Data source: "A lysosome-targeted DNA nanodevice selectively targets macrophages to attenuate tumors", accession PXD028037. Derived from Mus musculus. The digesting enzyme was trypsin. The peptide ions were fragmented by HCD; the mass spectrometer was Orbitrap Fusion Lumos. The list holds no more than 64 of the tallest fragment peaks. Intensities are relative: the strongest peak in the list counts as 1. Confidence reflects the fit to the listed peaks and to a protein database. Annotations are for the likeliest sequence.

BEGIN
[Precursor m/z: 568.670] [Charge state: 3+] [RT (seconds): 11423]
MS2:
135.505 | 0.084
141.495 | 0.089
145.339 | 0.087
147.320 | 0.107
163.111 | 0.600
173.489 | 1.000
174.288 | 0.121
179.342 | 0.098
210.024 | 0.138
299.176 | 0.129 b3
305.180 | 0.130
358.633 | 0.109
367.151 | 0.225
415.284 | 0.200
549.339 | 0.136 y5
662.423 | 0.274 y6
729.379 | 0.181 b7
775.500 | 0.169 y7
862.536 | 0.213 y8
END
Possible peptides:
#1 VQALTTDISLIFAALK 90%
Modifications: none | Theoretical neutral mass: 1702.9869 Da | Share of listed intensity explained: 27% | Source protein: La-related protein 1 (Larp1, Q6ZQ58) | Residues: 422-437 | Protein's organism: Mus musculus | Neutral mass: 1702.988 Da | Order not shown by the fragments: V1-A3, L4-D7, F12-K16